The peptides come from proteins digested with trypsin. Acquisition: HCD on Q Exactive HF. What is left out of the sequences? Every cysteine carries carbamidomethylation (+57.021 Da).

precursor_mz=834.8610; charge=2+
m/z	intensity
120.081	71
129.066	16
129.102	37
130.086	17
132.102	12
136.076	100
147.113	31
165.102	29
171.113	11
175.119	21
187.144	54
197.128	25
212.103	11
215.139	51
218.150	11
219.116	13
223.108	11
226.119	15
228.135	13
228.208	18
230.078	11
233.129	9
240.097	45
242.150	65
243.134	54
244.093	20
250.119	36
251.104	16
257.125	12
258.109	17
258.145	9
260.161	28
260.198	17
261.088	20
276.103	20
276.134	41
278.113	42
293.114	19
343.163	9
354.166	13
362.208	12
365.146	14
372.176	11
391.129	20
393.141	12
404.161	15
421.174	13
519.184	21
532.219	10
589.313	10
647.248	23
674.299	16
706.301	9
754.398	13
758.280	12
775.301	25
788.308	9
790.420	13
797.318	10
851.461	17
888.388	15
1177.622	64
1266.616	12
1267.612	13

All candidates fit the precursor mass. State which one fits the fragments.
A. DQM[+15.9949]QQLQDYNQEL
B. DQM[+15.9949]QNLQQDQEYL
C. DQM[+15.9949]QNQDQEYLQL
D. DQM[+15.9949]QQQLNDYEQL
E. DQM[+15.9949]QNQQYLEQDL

D - DQM[+15.9949]QQQLNDYEQL.

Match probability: 0.99
Ions assigned: Imm-Y (136.08), y2-H2O (242.15), y2-NH3 (243.13), y2 (260.16), b6 (775.30), b5 (647.25), b4 (519.18), b3 (391.13), b2 (244.09), int. QM[+15.9949]Q (404.16), b7 (888.39), int. YEQ (421.17), b6-NH3 (758.28), y1 (132.10), int. NDY (393.14), y3-NH3 (372.18), int. QM[+15.9949]QQ (532.22), int. LND (343.16)